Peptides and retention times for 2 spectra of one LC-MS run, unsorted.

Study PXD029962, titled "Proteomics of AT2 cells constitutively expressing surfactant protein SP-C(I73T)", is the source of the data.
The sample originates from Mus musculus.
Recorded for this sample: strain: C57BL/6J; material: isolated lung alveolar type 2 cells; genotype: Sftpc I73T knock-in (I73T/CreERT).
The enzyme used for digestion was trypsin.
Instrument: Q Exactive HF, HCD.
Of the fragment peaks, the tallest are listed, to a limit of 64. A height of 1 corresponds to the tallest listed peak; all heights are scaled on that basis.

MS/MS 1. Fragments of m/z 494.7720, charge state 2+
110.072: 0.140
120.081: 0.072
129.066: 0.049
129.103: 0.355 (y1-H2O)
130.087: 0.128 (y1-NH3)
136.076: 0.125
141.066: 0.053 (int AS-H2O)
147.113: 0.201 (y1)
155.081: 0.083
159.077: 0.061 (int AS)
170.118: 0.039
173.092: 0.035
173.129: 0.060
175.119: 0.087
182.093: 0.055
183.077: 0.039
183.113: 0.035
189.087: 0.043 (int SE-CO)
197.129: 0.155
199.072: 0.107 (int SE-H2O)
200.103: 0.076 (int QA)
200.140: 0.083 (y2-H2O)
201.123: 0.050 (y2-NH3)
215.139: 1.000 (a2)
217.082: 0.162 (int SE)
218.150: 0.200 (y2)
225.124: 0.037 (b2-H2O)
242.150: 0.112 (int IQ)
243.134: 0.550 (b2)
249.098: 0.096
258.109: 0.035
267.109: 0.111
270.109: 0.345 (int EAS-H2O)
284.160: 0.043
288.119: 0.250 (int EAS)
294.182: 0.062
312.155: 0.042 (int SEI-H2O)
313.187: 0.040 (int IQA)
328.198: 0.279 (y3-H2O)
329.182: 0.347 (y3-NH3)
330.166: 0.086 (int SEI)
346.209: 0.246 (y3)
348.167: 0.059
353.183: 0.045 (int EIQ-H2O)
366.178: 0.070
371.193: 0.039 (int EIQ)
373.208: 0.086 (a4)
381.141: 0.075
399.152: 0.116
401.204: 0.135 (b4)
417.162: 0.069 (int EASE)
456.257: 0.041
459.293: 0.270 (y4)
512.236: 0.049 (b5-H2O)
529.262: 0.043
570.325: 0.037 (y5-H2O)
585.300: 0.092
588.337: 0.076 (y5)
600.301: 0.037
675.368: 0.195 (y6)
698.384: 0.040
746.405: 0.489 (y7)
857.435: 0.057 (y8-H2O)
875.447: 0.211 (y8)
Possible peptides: {"IEASEIQAK": "99%"}
Eluted at 32.4 min

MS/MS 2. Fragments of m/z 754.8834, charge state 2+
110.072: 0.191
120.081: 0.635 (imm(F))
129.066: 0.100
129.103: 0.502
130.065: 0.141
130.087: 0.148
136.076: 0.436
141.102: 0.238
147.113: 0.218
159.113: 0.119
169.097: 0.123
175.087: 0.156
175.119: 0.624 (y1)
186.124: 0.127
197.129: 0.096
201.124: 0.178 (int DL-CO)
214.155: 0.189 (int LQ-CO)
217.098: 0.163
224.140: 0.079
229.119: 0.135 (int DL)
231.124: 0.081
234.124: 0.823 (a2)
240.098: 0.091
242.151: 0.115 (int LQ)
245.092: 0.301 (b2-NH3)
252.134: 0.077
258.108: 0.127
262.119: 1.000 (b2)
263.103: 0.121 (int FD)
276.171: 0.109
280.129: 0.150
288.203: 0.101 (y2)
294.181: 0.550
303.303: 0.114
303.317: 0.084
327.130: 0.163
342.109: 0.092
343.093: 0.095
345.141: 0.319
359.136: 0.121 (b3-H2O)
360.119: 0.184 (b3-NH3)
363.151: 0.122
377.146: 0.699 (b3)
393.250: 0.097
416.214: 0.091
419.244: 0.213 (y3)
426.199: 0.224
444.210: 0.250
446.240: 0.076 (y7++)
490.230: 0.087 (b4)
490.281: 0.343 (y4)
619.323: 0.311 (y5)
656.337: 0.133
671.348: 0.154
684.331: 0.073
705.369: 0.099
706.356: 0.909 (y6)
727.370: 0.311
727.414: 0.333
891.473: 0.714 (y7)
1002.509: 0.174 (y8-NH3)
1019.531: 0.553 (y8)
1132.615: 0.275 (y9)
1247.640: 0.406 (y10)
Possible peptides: {"NFDLQK[Carbamidomethyl]SEAMLR": "90%"}
Eluted at 77.9 min